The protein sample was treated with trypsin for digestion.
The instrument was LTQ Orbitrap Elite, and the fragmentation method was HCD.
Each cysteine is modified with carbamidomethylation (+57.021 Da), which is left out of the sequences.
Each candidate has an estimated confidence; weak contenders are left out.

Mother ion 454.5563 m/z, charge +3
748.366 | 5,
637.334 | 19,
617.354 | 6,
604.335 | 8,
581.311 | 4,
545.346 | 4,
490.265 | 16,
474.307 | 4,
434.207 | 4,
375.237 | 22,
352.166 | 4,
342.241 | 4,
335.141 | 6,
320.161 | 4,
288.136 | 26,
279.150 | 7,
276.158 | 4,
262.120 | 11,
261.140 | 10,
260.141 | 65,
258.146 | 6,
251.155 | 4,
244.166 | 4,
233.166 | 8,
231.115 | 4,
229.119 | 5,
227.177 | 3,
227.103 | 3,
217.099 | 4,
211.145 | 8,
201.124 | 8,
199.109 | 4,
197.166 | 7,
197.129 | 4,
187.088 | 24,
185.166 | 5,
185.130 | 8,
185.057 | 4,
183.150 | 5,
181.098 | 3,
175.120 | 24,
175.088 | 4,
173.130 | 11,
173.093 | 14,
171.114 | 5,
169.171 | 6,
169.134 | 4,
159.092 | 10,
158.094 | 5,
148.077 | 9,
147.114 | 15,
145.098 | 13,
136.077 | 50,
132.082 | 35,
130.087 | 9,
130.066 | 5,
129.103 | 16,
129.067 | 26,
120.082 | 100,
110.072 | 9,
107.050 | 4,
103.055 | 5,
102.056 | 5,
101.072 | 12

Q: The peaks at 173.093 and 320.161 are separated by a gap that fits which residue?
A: They sit 147.068 apart, and that matches phenylalanine (F) (residue mass 147.068).

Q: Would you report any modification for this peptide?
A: No.

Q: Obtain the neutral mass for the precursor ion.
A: Neutral mass: 1360.647 Da; formula: (m/z − 1.00728) × 3.

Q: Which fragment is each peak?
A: 175.12 [y1 +R]; 375.24 [y3 +SI]; 490.27 [y4 +D]; 637.33 [y5 +F]; 173.09 [b2 +TA]; 320.16 [b3 +F]; 434.21 [b4 +N]; 158.09 [y1-NH3]; 748.37 [y6-NH3]; 145.10 [a2]; 101.07 [imm(Q)]; 120.08 [imm(F)]; 136.08 [imm(Y)]

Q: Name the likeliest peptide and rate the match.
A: TAFNYQFDSIR (0.99)

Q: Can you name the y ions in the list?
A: y1, y3, y4 and y5.

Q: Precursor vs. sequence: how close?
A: Referenced to the computed m/z of 454.5543, the error is +4.3 ppm.

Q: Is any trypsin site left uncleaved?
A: The peptide contains none.

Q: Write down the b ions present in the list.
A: b2, b3 and b4.